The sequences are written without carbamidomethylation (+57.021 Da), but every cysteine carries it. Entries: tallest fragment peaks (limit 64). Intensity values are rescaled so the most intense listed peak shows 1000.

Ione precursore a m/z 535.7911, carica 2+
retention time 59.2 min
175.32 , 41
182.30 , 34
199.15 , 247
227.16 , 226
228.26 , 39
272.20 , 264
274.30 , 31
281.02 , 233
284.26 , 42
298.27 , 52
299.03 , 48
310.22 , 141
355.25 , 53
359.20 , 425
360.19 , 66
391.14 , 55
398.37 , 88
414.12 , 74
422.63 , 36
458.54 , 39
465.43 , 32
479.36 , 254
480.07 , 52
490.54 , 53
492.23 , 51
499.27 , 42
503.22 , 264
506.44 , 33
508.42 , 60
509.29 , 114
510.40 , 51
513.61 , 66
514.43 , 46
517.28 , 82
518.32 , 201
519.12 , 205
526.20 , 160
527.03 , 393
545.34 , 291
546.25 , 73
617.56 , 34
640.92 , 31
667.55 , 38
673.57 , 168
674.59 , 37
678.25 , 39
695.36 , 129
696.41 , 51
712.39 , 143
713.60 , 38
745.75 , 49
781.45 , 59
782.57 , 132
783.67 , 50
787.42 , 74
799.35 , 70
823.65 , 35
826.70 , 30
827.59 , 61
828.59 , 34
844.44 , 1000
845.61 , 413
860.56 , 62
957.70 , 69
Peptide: LLGNQWSPR
Est. probability: 0.99
Lower-ranked matches: none found
Modified residues: none
Formula: C48H75N15O13
Calculated mass: 1069.5669 Da
Precursor mass error: +0.7 ppm
Share of listed intensity explained: 64%
Bonds covered: 7 of 8
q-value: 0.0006
Measured neutral mass: 1069.568 Da
Cleavage: one end was not made by the enzyme
Order not shown by the fragments: P8-R9
What each peak is: a2 (199.15), b2 (227.16), y2 (272.20), b3 (284.26), y3 (359.20), y3 M+1 (360.19), b4 (398.37), y8²⁺ (479.36), b5-NH3 (509.29), b5-NH3 M+1 (510.40), b5 (526.20), p-H2O²⁺ (527.03), y4 (545.34), y4 M+1 (546.25), y5 (673.57), y5 M+1 (674.59), b6-NH3 (695.36), b6-NH3 M+1 (696.41), b6 (712.39), b7-H2O (781.45), y6 (787.42), b7 (799.35), y7 (844.44), y7 M+1 (845.61)

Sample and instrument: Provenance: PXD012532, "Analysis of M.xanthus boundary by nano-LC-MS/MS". The sample is from Myxococcus xanthus DK 1622. The sample: strain: DK1622; material: colony cells from interaction zone; medium: CTT agar (1.5%); pairing: wild type with wild type (non-boundary); genotype: wild type. Protein cleavage by trypsin. Run on LTQ Orbitrap Velos, fragmented with CID. Fragment m/z values are accurate only to about 0.5.